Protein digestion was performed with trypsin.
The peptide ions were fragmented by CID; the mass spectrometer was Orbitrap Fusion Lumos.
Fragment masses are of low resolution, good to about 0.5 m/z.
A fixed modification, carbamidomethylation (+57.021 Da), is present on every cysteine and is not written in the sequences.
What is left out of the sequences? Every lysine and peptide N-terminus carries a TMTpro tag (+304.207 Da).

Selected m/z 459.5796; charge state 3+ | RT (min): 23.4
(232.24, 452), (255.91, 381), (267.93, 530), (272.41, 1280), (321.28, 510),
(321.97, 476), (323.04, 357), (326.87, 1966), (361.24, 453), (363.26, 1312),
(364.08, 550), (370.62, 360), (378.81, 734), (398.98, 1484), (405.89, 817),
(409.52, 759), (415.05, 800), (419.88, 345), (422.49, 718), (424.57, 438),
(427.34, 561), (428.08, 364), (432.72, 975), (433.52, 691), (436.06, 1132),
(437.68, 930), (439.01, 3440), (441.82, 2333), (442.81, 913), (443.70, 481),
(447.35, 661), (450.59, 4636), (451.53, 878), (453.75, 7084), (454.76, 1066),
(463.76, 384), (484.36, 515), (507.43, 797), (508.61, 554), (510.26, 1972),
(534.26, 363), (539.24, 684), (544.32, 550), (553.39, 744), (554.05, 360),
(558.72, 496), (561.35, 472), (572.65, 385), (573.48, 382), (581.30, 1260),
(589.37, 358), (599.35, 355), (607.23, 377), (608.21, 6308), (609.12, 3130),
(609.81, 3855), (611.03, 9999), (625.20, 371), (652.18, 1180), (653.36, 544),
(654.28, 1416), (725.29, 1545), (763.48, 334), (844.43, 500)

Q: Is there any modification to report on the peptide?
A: None to report.

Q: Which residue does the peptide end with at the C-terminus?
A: R = arginine.

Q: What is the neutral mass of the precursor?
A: 1375.717 Da, found by subtracting 1.00728 from the m/z and multiplying the difference by 3.

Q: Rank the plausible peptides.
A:
1) SDFAAATHPR | 99%

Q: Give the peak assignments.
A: 453.75 precursor-H2O+++, 510.26 y(4), 326.87 y(6)++, 725.29 b(4), 398.98 b(5)++, 654.28 b(3), 363.26 b(4)++, 581.30 y(5), 652.18 y(6), 436.06 y(8)++, 553.39 b(8)++, 653.36 y(6) isotope